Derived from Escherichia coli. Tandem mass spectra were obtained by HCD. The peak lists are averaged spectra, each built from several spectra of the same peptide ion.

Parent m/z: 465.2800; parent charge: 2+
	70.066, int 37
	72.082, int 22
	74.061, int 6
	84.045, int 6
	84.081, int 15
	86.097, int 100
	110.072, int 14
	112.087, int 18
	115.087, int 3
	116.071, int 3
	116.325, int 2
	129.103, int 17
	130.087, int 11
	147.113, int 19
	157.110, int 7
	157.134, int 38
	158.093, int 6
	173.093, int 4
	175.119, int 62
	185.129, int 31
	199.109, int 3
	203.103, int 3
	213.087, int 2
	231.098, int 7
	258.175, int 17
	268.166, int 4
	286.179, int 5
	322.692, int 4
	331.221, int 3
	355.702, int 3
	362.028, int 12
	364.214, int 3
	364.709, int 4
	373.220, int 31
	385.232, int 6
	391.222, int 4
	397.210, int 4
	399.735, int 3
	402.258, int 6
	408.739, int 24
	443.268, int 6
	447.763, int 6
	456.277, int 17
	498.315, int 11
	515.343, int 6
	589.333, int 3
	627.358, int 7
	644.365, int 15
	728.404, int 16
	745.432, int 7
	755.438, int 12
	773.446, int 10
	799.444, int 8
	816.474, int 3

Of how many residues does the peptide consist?
It contains 8 residues.

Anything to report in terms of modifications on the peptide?
Modifications to report: none.

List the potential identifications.
LATELARR, 99%

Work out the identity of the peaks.
y1 175.119, y2 331.221, y3 402.258, y4 515.343, y4++ 258.175, y5++ 322.692, y6 745.432, y6++ 373.220, y7 816.474, y7++ 408.739, b2 185.129, b3 286.179, b7 755.438, y1-H2O 157.110, y1-NH3 158.093, y3-NH3 385.232, y4-NH3 498.315, y5-NH3 627.358, y6-NH3 728.404, y6-H2O++ 364.214, y6-NH3++ 364.709, y7-NH3 799.444, y7-H2O++ 399.735, b3-H2O 268.166, b4-H2O 397.210, a2 157.134, precursor-H2O++ 456.277, AT internal 173.093, TE-CO internal 203.103, TE-H2O internal 213.087, TE internal 231.098, immonium T 74.061, immonium E-H2O 84.045, immonium L/I 86.097, immonium R-NH3 112.087

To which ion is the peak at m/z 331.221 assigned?
m/z 331.221 corresponds to y2, i.e. the last 2 residues (RR), charge 1+.